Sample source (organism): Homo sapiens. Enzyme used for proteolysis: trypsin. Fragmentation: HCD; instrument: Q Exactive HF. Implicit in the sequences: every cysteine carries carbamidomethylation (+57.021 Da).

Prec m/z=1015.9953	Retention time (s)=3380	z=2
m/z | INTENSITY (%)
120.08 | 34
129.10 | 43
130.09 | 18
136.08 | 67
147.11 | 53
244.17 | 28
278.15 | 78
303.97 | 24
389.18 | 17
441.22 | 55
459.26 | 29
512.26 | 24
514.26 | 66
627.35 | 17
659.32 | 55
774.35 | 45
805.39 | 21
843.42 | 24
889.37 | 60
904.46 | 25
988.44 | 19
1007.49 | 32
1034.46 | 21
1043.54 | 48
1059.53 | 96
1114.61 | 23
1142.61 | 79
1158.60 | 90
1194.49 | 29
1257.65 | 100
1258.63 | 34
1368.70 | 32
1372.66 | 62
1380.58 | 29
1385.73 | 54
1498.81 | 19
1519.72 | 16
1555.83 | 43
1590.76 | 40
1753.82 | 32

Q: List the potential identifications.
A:
1. RLEDLSESIVN(+0.98)DFAYMK | 99%

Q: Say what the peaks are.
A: 120.08 [immonium F]; 129.10 [y1-H2O]; 130.09 [y1-NH3]; 136.08 [immonium Y]; 147.11 [y1]; 278.15 [y2]; 441.22 [y3]; 512.26 [y4]; 514.26 [b4]; 627.35 [b5]; 659.32 [y5]; 774.35 [y6]; 843.42 [b7]; 889.37 [y7]; 988.44 [y8]; 1043.54 [b9]; 1114.61 [a10]; 1142.61 [b10]; 1372.66 [b12]; 1519.72 [b13]; 1590.76 [b14]; 1753.82 [b15]

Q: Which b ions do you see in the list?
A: b4, b5, b7, b9, b10, b12, b13, b14 and b15.

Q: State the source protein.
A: Transmembrane emp24 domain-containing protein 10 (TMED10, P49755), residues 153 to 169.

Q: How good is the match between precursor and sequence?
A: The m/z should be 1015.9906 in theory, so the error is +4.6 ppm.